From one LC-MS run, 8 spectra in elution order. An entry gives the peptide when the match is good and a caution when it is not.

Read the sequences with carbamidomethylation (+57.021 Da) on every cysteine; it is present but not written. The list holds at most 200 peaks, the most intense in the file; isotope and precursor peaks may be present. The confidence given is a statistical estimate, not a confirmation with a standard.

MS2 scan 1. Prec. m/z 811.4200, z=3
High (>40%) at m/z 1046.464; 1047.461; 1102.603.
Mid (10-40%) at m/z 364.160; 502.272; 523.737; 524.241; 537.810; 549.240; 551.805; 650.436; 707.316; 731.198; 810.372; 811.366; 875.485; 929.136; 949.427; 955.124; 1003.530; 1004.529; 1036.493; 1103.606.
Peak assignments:
mz,ion
364.160,y_3 +CGK
549.240,y_5 +AN
707.316,y_7 +GT
949.427,y_10 +GNA
1046.464,y_11 +P
523.737,y_11++
875.485,b_8
1003.530,b_9 +Q
502.272,b_9++
1102.603,b_10 +V
551.805,b_10++
524.241,y_11++ iso1
1004.529,b_9 iso1
1047.461,y_11 iso1
1103.606,b_10 iso1
Top candidate: LAQSPHIQQVLVAPGNAGTANCGK isolated at M+1
Estimated confidence: fairly high, 90%
Could also be: none close

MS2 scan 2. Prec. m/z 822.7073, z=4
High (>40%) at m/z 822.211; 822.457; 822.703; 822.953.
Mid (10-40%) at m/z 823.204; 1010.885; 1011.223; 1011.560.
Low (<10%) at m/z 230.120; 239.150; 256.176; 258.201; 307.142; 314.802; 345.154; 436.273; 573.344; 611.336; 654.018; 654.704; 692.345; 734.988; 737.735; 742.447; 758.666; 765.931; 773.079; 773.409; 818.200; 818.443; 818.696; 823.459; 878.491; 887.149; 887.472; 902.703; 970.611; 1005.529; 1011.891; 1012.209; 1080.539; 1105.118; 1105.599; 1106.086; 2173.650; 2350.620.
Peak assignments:
mz,ion
436.273,y_8++
970.611,y_9 +V
878.491,y_16++
1105.118,y_20++
1010.885,y_27+++
256.176,b_2 +VR
765.931,b_13++
654.018,b_17+++
239.150,b_2-NH3
822.211,prec++++
822.457,prec++++ iso1
822.703,prec++++ iso2
822.953,prec++++ iso3
1011.223,y_27+++ iso1
1011.560,y_27+++ iso2
1011.891,y_27+++ iso3
Top candidate: VRPPLEQTRPLQDSADRLQDVKDIAAVVR isolated at M+2
Estimated confidence: low, 60%
Could also be: none close

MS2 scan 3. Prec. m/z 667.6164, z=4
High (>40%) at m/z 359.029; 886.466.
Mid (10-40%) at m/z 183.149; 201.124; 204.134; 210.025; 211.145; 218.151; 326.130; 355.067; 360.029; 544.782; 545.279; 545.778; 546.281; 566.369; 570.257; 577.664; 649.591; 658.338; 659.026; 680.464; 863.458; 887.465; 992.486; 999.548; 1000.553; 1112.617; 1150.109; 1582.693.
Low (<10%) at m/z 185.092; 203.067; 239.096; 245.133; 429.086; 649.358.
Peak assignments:
mz,ion
218.151,y_2 +AK
886.466,y_8
999.548,y_9 +L
1112.617,y_10 +L
566.369,b_5
201.124,y_2-NH3
211.145,b_4-NH3++
326.130,internal GHM
887.465,y_8 iso1
1000.553,y_9 iso1
Top candidate: KPIVQLSKAEDSDAALLGHMMIVAK isolated at M+2
Estimated confidence: low, 60%
Could also be: none close

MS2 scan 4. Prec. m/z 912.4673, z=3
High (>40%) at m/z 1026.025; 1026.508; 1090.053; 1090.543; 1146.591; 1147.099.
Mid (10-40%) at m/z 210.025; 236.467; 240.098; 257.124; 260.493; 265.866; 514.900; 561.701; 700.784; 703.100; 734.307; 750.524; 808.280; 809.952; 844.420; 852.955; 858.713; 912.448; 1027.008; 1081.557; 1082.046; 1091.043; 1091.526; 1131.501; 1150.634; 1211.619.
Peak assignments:
mz,ion
852.955,y_16++
1026.025,y_19++ +SMQ
1090.053,y_20++ +Q
1146.591,y_21++ +L
1147.099,y_21++ iso1
Top candidate: SVQQLQSMQSGIISSISGTTQRQNR isolated at M+1
Estimated confidence: low, 60%
Could also be: none close

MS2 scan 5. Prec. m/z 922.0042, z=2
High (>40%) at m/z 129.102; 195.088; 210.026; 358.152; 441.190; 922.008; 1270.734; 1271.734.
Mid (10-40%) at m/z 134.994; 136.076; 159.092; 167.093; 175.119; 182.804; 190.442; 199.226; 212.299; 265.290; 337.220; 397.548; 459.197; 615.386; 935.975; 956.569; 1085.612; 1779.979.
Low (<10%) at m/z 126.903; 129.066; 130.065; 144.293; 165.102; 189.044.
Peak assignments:
mz,ion
175.119,y_1 +R
615.386,y_5
956.569,y_8 +IID
1085.612,y_9 +E
1270.734,y_11 +GK
195.088,b_2 +GH
358.152,b_3 +Y
459.197,b_4 +T
441.190,b_4-H2O
167.093,a_2
136.076,immonium Y
1271.734,y_11 iso1
Top candidate: GHYTIGKEIIDIVLDR isolated at M+1
Estimated confidence: low, 45%
Could also be: GHYTIGKEIIDLVLDR isolated at M+1, low, 45%

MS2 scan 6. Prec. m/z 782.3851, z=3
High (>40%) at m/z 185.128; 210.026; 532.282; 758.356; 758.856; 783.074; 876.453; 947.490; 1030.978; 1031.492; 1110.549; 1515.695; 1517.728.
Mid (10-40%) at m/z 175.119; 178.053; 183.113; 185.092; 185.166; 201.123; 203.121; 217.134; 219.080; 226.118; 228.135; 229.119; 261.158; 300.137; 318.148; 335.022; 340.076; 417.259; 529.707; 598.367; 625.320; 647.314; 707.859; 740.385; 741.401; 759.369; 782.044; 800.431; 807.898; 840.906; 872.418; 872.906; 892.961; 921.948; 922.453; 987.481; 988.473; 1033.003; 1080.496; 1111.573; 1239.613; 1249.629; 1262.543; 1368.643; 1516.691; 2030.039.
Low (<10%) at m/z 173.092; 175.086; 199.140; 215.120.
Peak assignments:
mz,ion
175.119,y_1 +R
417.259,y_3 +KN
532.282,y_4 +D
647.314,y_5 +D
876.453,y_7 +TK
947.490,y_8 +A
1110.549,y_9 +Y
1239.613,y_10 +E
1368.643,y_11 +E
1515.695,y_12 +F
758.356,y_12++
807.898,y_13++ +V
872.418,y_14++ +E
921.948,y_15++ +V
987.481,y_16++ +M
1030.978,y_17++ +S
1080.496,y_18++ +V
185.128,b_2 +AI
840.906,b_15-NH3++
173.092,internal AT
201.123,internal VE-CO
219.080,internal SM
229.119,internal VE
300.137,internal VSM-H2O
318.148,internal VSM
758.856,y_12++ iso1
922.453,y_15++ iso1
1516.691,y_12 iso1
Top candidate: AIVSMVEVFEEYATKDDKNR isolated at M+1
Estimated confidence: high, 99%
Could also be: none close

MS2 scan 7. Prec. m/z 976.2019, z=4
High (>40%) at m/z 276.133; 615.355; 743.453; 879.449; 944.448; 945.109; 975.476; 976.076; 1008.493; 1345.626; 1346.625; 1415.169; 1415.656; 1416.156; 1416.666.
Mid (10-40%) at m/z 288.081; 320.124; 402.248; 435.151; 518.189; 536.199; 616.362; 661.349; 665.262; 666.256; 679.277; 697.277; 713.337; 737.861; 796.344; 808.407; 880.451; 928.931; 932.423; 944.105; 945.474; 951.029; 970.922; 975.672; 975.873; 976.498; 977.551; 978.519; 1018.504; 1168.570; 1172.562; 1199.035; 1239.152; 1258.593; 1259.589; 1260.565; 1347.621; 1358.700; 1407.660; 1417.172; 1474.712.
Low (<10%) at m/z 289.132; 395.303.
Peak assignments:
mz,ion
661.349,y_5
808.407,y_6 +F
879.449,y_7 +A
1008.493,y_8 +E
1258.593,y_10 +SY
1345.626,y_11 +S
1415.169,y_24++
536.199,b_5
289.132,y_2-NH3
518.189,b_5-H2O
665.262,b_6-H2O
288.081,internal DGD
320.124,internal FDG
435.151,internal FDGD
697.277,internal PSTCNH
880.451,y_7 iso1
1259.589,y_10 iso1
1346.625,y_11 iso1
1347.621,y_11 iso2
Top candidate: TFDGDFFQLPSTCNHVVTSLCKSSYEAFNIQMR isolated at M+2
Estimated confidence: fairly high, 90%
Could also be: none close

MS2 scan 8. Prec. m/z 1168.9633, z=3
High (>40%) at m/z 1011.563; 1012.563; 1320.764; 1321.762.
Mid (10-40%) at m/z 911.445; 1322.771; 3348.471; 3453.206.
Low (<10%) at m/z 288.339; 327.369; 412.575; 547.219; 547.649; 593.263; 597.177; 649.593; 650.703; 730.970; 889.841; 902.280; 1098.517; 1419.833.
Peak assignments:
mz,ion
1011.563,y_11
1320.764,y_14 +PLV
1419.833,y_15 +V
1012.563,y_11 iso1
1321.762,y_14 iso1
1322.771,y_14 iso2
Top candidate: VSLSEDQLTLWPADAEKEAVPLVPAAATLPAGSR isolated at M+2
Estimated confidence: low, 60%
Could also be: none close

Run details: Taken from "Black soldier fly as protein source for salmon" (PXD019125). Sample species: Salmo salar. Proteolysis: trypsin. Tandem mass spectra were obtained on Q Exactive by means of HCD fragmentation.